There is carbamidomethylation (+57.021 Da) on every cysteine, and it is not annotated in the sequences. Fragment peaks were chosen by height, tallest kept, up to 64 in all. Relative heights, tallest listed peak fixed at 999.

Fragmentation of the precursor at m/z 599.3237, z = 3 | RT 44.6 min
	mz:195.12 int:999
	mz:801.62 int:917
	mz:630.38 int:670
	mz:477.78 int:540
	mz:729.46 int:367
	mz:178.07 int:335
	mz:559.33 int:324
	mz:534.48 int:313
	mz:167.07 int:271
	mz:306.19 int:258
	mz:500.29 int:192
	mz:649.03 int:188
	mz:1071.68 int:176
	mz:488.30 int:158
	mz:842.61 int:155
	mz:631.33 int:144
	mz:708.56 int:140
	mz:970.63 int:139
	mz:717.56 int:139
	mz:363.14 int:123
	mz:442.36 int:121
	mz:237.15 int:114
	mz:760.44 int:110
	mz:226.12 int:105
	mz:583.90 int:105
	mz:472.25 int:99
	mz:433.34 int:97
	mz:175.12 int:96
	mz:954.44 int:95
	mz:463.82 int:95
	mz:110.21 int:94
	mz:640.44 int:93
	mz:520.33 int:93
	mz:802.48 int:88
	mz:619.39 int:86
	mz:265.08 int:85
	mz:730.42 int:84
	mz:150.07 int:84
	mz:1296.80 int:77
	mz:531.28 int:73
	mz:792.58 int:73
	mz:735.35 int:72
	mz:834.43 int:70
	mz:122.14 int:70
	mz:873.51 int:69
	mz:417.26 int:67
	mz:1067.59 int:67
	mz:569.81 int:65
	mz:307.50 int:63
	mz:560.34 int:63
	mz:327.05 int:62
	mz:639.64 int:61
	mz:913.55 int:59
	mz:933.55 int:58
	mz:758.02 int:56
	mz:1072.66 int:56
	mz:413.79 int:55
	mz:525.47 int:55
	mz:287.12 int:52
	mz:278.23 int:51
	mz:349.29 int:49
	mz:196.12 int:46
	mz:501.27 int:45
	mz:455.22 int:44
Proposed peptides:
1. GHPAHPQTGALVAAAIER	99%
Molecular formula: C78H126N26O23 | Calculated monoisotopic mass: 1794.9489 Da | Mass error: +0.2 ppm | Explained intensity: 76% | Backbone bonds with an ion: 13 of 17 | Measured neutral mass: 1794.949 Da
Peaks accounted for: b_2 195.12, y_16(2+) 801.62, y_6 630.38, b_10(2+) 477.78, y_7 729.46, y_5 559.33, b_11(2+) 534.48, a_2 167.07, b_5 500.29, y_13(2+) 649.03, y_11 1071.68, y_4 488.30, y_8 842.61, y_6 13C 631.33, y_14-H2O(2+) 708.56, y_10 970.63, y_14(2+) 717.56, b_4 or b_7(2+) 363.14, b_9(2+) 442.36, b_12(2+) 583.90, a_5 472.25, b_9-H2O(2+) 433.34, y_1 175.12, b_10 954.44, imm(H) 110.21, b_13(2+) 619.39, y_7 13C 730.42, y_13 1296.80, y_16-H2O(2+) 792.58, y_3 417.26, b_11 1067.59, y_5 13C 560.34, y_9 913.55, y_11 13C 1072.66, b_8(2+) 413.79, b_11-H2O(2+) 525.47, y_2-NH3 287.12, b_5 13C 501.27

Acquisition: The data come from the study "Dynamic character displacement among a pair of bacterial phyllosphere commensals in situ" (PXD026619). Species listed for the study: Rhizobium sp. Leaf68 and Sphingomonas sp. Leaf257. The sample was digested using trypsin. Which instrument and fragmentation? Orbitrap Fusion and HCD. MS2 resolution: low (0.5 m/z tolerance).